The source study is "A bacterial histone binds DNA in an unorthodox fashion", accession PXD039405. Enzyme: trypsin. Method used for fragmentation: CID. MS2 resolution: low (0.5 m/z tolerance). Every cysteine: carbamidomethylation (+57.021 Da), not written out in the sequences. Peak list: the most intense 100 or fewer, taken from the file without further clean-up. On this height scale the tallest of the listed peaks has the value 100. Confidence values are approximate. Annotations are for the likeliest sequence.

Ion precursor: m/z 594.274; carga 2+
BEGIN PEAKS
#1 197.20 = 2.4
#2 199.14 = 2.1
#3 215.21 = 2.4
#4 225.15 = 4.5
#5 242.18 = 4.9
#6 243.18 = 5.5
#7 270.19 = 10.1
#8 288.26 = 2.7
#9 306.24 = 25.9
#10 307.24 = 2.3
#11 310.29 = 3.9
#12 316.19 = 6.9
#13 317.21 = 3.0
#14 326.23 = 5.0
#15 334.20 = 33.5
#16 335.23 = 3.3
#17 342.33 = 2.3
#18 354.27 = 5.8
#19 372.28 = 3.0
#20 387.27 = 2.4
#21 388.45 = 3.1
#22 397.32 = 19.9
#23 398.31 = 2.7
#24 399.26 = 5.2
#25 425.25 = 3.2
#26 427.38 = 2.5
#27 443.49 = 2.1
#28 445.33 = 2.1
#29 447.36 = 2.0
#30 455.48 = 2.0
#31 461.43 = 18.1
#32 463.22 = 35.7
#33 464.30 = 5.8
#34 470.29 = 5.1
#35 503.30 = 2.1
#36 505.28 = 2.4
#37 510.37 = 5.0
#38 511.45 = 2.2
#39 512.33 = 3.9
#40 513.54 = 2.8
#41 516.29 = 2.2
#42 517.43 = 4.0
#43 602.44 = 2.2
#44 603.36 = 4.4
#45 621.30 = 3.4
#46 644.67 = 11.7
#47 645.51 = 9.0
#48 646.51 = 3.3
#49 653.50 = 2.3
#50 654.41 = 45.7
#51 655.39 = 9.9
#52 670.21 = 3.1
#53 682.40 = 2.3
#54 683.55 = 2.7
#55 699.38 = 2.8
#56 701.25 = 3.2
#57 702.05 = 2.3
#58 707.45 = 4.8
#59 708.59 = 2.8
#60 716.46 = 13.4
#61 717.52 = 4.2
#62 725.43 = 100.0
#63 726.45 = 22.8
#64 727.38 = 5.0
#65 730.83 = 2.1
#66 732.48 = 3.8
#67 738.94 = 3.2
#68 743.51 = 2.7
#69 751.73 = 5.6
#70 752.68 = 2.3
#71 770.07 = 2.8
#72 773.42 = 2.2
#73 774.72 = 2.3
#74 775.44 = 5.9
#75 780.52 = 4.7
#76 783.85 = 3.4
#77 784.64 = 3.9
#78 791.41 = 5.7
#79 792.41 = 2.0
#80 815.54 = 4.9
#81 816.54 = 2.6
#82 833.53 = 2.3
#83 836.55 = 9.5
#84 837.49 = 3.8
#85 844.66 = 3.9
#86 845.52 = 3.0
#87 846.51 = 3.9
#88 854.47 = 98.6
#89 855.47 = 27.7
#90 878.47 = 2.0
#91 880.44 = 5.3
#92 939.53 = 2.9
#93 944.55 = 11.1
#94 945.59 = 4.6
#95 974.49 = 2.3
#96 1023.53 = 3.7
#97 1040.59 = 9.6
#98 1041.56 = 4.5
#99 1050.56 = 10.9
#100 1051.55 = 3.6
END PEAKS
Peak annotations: 310.29 -> y2 +YK, 397.32 -> y3 +S, 510.37 -> y4 +L, 654.41 -> y6 +SG, 725.43 -> y7 +A, 854.47 -> y8 +E, 1040.59 -> y9 +W, 334.20 -> b2 +M[Oxidation]W, 463.22 -> b3 +E, 621.30 -> b5 +AS, 791.41 -> b7 +GL, 878.47 -> b8 +S, 707.45 -> y7-H2O, 836.55 -> y8-H2O, 316.19 -> b2-H2O, 516.29 -> b4-H2O, 603.36 -> b5-H2O, 773.42 -> b7-H2O, 306.24 -> a2, 398.31 -> y3 iso1, 464.30 -> b3 iso1, 511.45 -> y4 iso1, 655.39 -> y6 iso1, 708.59 -> y7-H2O iso1, 726.45 -> y7 iso1, 792.41 -> b7 iso1, 855.47 -> y8 iso1
Peptide: M[Oxidation]WEASGLSYK
Estimated probability: 99%
Alternatives: nothing close
Molecular formula: C53H78N12O17S
Monoisotopic mass: 1186.5329 Da
Bonds covered: 8 of 9
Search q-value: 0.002
Measured neutral mass: 1186.533 Da
Order not shown by the fragments: Y9-K10